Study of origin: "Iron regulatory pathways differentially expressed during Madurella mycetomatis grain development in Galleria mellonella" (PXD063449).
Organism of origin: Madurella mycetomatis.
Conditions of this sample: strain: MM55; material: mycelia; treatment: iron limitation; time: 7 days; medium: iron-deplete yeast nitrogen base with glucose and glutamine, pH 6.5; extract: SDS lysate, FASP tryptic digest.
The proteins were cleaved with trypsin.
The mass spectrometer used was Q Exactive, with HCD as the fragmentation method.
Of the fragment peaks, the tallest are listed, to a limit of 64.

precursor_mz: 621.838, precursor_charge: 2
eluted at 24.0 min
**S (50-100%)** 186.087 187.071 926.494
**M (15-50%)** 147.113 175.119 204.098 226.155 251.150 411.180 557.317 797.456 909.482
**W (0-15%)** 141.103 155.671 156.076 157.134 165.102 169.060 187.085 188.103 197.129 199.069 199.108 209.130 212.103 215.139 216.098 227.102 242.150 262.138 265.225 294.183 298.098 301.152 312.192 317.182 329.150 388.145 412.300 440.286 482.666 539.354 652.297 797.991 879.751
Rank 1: KPTIVNSGEIQG
Confidence: almost certain
Mods: none
Protein match: Peptidyl-prolyl cis-trans isomerase (MMYC01_203505, A0A175W703)
Position in protein: 183-194
Organism: Madurella mycetomatis
Residues whose order the peaks leave open: K1-P2, T3-I4, N6-G8, Q11-G12
Ions assigned: 926.494 b9 | 186.087 y2-H2O | 187.071 y2-NH3 | 797.456 b8 | 204.098 y2 | 226.155 b2 | 312.192 int. PTI | 539.354 b5 | 294.183 int. PTI-H2O | 440.286 b4 | 388.145 int. NSGE | 317.182 y3 | 301.152 int. VNS | 209.130 b2-NH3